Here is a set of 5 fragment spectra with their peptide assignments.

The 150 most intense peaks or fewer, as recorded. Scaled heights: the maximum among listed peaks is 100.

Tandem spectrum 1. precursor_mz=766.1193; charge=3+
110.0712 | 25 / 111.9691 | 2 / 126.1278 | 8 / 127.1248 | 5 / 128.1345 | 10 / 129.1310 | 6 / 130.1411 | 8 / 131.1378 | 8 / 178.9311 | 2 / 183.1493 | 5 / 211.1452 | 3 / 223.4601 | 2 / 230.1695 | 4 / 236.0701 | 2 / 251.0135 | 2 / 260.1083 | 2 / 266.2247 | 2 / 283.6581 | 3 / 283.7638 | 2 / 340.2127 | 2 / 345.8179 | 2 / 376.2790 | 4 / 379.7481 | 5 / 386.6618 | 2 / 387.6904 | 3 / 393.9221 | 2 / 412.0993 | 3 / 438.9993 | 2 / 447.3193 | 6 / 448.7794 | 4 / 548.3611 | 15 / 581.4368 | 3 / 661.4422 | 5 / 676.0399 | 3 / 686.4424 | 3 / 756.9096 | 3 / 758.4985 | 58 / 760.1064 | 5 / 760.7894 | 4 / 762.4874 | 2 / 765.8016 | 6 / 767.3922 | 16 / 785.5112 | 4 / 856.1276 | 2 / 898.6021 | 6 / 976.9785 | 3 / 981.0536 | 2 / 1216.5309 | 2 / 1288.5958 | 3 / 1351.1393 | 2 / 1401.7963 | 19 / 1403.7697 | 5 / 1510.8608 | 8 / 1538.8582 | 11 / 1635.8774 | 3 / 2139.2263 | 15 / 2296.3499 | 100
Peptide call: SAGIK(tmt)VIMVTGDHPITAK(tmt)
Est. probability: 99%
Other candidates: none found
Theoretical neutral mass: 2295.3390 Da
Peak assignments:
  110.0712 imm. H
  126.1278 reporter
  127.1248 reporter
  128.1345 reporter
  129.1310 reporter
  130.1411 reporter
  131.1378 reporter
  183.1493 internal PI-CO
  211.1452 internal PI
  230.1695 tag ion
  376.2790 y1
  379.7481 y5 2+
  447.3193 y2
  548.3611 y3
  661.4422 y4
  686.4424 b5
  758.4985 y5
  760.1064 precursor-H2O 3+
  785.5112 b6
  898.6021 b7
  1401.7963 b12
  1510.8608 a13
  1538.8582 b13
  1635.8774 b14
  2296.3499 precursor

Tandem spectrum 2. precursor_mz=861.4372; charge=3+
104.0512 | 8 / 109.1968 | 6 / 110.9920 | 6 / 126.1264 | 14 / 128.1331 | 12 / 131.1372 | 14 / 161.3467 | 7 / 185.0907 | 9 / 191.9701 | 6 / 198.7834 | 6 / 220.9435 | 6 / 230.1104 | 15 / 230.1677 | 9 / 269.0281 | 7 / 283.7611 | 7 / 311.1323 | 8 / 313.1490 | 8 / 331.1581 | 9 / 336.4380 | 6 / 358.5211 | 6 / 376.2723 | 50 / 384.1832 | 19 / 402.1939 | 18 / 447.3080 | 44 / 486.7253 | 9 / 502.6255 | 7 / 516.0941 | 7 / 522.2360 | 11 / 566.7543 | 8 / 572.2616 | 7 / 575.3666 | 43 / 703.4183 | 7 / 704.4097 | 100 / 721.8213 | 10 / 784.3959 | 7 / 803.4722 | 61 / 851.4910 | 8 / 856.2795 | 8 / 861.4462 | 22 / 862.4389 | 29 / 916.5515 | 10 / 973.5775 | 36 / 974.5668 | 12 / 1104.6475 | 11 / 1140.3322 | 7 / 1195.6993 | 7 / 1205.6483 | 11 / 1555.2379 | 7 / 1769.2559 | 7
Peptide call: QTTAPATMSTAASGTTMGLVEQAK(tmt)
Est. probability: 90%
Other candidates: none found
Theoretical neutral mass: 2581.2930 Da
Protein's organism: Mus musculus
Peak assignments:
  104.0512 imm. M
  126.1264 reporter
  128.1331 reporter
  131.1372 reporter
  230.1104 b2
  230.1677 tag ion
  313.1490 b3-H2O
  331.1581 b3
  376.2723 y1
  384.1832 b4-H2O
  402.1939 b4
  447.3080 y2
  575.3666 y3
  704.4097 y4
  803.4722 y5
  916.5515 y6
  973.5775 y7
  1205.6483 y9

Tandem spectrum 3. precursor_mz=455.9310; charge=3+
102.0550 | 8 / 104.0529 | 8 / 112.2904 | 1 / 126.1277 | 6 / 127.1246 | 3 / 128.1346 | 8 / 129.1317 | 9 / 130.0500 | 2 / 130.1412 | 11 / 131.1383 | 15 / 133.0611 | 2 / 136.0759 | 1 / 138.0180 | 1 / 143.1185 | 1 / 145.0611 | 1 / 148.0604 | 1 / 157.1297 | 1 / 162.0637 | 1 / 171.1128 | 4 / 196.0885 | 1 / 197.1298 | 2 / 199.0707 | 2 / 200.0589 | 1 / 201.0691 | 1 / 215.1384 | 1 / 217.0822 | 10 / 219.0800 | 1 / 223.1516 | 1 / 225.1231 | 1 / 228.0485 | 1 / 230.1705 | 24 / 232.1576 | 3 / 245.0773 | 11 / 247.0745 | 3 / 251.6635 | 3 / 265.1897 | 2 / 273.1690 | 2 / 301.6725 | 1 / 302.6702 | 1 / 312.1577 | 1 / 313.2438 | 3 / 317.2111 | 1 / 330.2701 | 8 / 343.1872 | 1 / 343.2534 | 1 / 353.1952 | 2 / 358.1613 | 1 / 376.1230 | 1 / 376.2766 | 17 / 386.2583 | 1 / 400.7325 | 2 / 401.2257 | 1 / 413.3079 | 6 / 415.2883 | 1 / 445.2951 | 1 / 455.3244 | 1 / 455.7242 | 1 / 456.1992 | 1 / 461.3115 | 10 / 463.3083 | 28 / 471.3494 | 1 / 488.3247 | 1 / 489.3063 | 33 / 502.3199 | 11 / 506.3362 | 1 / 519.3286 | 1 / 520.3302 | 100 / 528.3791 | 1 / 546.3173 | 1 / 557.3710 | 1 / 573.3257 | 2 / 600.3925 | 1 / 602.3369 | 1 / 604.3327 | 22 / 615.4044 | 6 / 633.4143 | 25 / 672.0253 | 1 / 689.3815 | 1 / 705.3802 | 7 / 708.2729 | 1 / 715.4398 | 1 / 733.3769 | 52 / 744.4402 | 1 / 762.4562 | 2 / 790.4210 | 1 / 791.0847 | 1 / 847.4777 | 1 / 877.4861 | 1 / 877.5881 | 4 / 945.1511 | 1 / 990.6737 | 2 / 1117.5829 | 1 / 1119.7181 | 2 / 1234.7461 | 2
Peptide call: K(tmt)MDELGSK(tmt)
Est. probability: 90%
Other candidates: none found
Theoretical neutral mass: 1364.7739 Da
Protein's organism: Mus musculus
Peak assignments:
  102.0550 imm. E
  104.0529 imm. M
  126.1277 reporter
  127.1246 reporter
  128.1346 reporter
  129.1317 reporter
  130.1412 reporter
  131.1383 reporter
  143.1185 internal LG-CO
  145.0611 internal GS
  171.1128 internal LG
  217.0822 internal DE-CO
  219.0800 internal MD-CO
  223.1516 y2-H2O 2+
  230.1705 tag ion
  232.1576 y2 2+
  245.0773 internal DE
  247.0745 internal MD
  251.6635 y3-H2O 2+
  302.6702 b3 2+
  317.2111 y4 2+
  330.2701 a1
  358.1613 internal DEL
  376.2766 y1
  445.2951 y2-H2O
  461.3115 a2
  463.3083 y2
  489.3063 b2
  502.3199 y3-H2O
  520.3302 y3
  604.3327 b3
  615.4044 y4-H2O
  633.4143 y4
  705.3802 a4
  733.3769 b4
  744.4402 y5-H2O
  762.4562 y5
  877.4861 y6

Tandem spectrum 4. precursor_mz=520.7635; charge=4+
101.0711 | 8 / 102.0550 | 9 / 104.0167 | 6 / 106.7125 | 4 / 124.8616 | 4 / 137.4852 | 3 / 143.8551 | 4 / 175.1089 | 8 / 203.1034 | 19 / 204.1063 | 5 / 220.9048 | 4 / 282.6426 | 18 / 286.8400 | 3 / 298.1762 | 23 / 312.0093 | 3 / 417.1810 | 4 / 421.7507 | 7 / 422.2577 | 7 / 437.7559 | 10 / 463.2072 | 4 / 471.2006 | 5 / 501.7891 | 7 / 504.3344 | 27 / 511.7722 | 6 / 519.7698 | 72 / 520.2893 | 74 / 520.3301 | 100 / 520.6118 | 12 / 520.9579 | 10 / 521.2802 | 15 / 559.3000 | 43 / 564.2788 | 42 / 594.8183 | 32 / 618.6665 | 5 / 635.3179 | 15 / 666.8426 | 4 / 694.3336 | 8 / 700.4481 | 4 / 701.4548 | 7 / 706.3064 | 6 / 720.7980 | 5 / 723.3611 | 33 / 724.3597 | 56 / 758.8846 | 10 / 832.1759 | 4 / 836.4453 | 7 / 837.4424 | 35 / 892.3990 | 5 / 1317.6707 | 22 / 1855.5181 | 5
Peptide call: (tmt)-N(deam)GK(tmt)DQDAEQAPEYR
Est. probability: 95%
Other candidates: none found
Theoretical neutral mass: 2079.0275 Da
Protein's organism: Mus musculus
Peak assignments:
  101.0711 imm. Q
  102.0550 imm. E
  282.6426 y4 2+
  437.7559 b4 2+
  501.7891 b5 2+
  559.3000 b6 2+
  564.2788 y4
  594.8183 b7 2+
  635.3179 y5
  723.3611 b9 2+
  758.8846 b10 2+
  1317.6707 b8

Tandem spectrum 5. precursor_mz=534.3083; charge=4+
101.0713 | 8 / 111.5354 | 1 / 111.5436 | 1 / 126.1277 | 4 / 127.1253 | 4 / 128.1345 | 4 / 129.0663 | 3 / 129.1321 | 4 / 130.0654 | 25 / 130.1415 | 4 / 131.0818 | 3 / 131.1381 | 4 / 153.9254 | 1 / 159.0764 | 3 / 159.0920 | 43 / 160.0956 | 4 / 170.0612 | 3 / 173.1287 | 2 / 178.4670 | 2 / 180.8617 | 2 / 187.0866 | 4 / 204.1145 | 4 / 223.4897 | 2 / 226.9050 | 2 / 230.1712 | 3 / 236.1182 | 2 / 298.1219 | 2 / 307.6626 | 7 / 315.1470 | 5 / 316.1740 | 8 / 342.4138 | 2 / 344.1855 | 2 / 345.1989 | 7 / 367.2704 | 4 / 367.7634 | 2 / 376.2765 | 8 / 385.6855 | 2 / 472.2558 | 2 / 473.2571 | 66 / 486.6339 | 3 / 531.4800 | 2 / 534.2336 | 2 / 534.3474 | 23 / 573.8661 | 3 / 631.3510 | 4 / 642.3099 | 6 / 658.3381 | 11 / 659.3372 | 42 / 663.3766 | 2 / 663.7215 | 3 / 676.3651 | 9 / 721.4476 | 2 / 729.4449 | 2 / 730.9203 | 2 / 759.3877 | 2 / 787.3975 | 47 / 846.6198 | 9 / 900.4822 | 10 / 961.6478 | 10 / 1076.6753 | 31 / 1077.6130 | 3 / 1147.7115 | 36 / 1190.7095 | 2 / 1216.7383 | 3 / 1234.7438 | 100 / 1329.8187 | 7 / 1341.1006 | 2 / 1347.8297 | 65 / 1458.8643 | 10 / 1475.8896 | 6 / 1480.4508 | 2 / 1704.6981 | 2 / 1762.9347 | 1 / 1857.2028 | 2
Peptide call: (tmt)-N(deam)QWQLSADDLK(tmt)K(tmt)
Est. probability: 95%
Other candidates: none found
Theoretical neutral mass: 2133.2039 Da
Protein's organism: Mus musculus
Peak assignments:
  101.0713 imm. Q
  126.1277 reporter
  127.1253 reporter
  128.1345 reporter
  129.1321 reporter
  130.1415 reporter
  131.0818 internal SA-CO
  131.1381 reporter
  159.0764 internal SA
  159.0920 imm. W
  160.0956 imm. W isotope
  230.1712 tag ion
  315.1470 internal QW
  345.1989 b1
  367.2704 y2 2+
  376.2765 y1
  473.2571 b2
  642.3099 b3-NH3
  659.3372 b3
  729.4449 y9-H2O 2+
  787.3975 b4
  846.6198 y3
  900.4822 b5
  961.6478 y4
  1076.6753 y5
  1147.7115 y6
  1216.7383 y7-H2O
  1234.7438 y7
  1329.8187 y8-H2O
  1347.8297 y8
  1458.8643 y9-NH3
  1475.8896 y9

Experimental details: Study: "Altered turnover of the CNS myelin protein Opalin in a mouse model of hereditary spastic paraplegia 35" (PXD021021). Species sampled: Mus musculus. Myelin purified from brain by sucrose gradient; acetone precipitation, DTT reduction, acrylamide alkylation, trypsin digestion, TMTsixplex labelling, OFFGEL fractionation (12 fractions), StageTip desalting; Easy-nLC C18 60 min gradient, Orbitrap Velos HCD top10. enzyme=trypsin. For these measurements the instrument was LTQ Orbitrap Velos. Where isotope peaks gave a fragment's charge, it was converted to its singly charged m/z.